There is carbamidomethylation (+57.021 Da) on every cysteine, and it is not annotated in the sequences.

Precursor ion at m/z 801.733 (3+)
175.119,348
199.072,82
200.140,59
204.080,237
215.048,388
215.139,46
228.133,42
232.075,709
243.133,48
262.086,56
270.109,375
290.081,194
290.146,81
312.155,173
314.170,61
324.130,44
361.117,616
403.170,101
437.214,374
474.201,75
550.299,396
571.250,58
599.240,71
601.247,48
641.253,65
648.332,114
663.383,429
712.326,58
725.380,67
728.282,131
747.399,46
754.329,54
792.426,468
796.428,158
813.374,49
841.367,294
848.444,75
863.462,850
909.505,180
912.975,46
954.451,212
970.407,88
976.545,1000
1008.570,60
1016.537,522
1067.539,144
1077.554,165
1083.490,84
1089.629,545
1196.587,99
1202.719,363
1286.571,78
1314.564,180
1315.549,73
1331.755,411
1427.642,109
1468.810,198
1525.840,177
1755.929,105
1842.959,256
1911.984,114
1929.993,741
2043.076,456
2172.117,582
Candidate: ACELSSTEGHELILAELLFDR
Probability: 99%
Modifications: only the fixed ones | Monoisotopic mass: 2402.1788 Da | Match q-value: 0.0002 | Specificity: one end was not made by the enzyme | Residues the ladder does not order: A1-C2, T7-E8
Explained peaks: y1 (175.119), a2 (204.080), EL-28 internal (215.139), b2 (232.075), EL internal (243.133), CE-28 internal (262.086), CE internal (290.081), y2 (290.146), LAE internal (314.170), EGH internal (324.130), b3 (361.117), y3 (437.214), b4 (474.201), y4 (550.299), b11^2+ (601.247), y5 (663.383), y6 (792.426), y7 (863.462), y16-18^2+ (912.975), y8 (976.545), y19-18^2+ (1077.554), y9 (1089.629), y10 (1202.719), a12 (1286.571), b12 (1314.564), y11 (1331.755), b13 (1427.642), y12 (1468.810), y13 (1525.840), y15 (1755.929), y16 (1842.959), y17-18 (1911.984), y17 (1929.993), y18 (2043.076), y19 (2172.117)

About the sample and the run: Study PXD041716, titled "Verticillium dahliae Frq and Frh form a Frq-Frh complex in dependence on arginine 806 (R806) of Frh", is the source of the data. Biological source: Verticillium dahliae JR2. The study tests whether the clock proteins Frq and Frh of the plant pathogenic fungus Verticillium dahliae form a complex, and whether this depends on arginine 806 of Frh. GFP pull-downs from strains expressing Frh-GFP or Frh(R806H)-GFP were compared with a wild-type control carrying free GFP, in three biological replicates. Sample conditions: strain: JR2; material: mycelium; medium: simulated xylem medium; time: 2 days; extract: GFP pull-down eluate. Digestion: trypsin. The experiment used Q Exactive HF as its mass spectrometer. The peak lists were processed by MaxQuant, which moves fragments of known charge to their 1+ m/z.